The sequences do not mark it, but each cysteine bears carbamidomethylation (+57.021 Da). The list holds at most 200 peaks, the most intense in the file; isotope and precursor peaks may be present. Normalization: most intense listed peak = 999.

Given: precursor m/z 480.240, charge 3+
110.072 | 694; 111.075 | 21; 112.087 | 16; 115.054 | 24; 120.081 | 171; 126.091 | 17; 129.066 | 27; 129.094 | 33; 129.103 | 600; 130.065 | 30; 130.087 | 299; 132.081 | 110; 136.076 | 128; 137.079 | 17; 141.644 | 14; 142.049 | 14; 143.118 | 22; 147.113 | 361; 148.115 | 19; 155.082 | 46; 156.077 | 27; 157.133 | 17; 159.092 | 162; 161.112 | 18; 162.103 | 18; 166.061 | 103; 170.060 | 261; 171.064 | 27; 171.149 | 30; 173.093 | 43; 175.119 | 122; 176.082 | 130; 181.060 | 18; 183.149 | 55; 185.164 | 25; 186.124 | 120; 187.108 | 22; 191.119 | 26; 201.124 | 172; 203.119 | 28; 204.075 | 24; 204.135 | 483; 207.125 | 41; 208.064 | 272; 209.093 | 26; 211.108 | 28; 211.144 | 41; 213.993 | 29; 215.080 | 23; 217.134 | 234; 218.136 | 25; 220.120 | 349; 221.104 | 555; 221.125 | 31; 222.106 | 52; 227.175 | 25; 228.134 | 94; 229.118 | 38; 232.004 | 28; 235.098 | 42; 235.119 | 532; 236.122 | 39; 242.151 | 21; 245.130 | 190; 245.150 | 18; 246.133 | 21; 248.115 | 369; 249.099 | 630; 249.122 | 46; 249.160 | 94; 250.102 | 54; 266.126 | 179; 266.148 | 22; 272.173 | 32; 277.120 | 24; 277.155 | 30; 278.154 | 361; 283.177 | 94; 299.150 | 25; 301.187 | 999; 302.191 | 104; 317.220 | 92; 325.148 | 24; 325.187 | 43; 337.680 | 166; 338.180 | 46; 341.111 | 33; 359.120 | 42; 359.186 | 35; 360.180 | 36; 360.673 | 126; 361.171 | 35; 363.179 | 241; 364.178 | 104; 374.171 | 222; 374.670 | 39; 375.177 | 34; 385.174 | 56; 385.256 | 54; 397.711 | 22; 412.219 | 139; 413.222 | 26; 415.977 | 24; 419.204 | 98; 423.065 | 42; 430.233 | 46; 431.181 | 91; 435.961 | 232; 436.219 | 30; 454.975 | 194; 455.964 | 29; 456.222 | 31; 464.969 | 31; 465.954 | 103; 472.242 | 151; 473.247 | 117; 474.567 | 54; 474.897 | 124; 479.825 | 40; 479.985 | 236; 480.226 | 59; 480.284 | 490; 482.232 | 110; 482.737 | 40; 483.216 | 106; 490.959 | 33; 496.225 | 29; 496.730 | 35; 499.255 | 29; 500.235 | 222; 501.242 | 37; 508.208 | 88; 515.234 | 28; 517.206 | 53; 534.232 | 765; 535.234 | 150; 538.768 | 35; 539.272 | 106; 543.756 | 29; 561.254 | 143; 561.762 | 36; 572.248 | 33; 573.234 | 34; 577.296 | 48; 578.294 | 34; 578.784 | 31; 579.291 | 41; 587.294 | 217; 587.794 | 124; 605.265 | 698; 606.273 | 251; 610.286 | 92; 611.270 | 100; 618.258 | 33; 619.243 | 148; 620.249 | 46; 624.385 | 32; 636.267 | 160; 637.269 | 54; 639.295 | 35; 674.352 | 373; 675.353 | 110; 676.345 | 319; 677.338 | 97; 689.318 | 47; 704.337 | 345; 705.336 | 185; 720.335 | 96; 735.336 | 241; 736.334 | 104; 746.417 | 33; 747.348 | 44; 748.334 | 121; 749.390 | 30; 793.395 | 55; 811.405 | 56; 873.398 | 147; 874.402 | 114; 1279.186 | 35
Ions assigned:
147.113,y1 +K
204.135,y2 +G
301.187,y3 +P
430.233,y4 +E
577.296,y5 +F
674.352,y6 +P
337.680,y6^2
811.405,y7 +H
538.768,y9^2 +HQ
587.294,y10^2 +P
266.126,b2 +QH
363.179,b3 +P
500.235,b4 +H
129.103,y1-H2O
130.087,y1-NH3
186.124,y2-H2O
187.108,y2-NH3
283.177,y3-H2O
412.219,y4-H2O
793.395,y7-H2O
578.784,y10-NH3^2
248.115,b2-H2O
249.099,b2-NH3
482.232,b4-H2O
483.216,b4-NH3
610.286,b5-H2O
611.270,b5-NH3
747.348,b6-H2O
748.334,b6-NH3
496.730,b8-NH3^2
561.254,b9-NH3^2
472.242,a4
474.567,parent-NH3^3
374.171,internal PFE
110.072,H immonium
120.081,F immonium
111.075,H immonium isotope
148.115,y1 isotope
250.102,b2-NH3 isotope
302.191,y3 isotope
338.180,y6^2 isotope
375.177,internal PFE isotope
413.222,y4-H2O isotope
501.242,b4 isotope
578.294,y5 isotope
579.291,y10-NH3^2 isotope
587.794,y10^2 isotope
675.353,y6 isotope
Suggested sequence: QHPHQHPFEPGK
Estimated confidence: confident
Theoretical neutral mass: 1437.6902 Da
Backbone bonds with an ion: 10 of 11

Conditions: Organism of origin: Homo sapiens. Method used for fragmentation: HCD.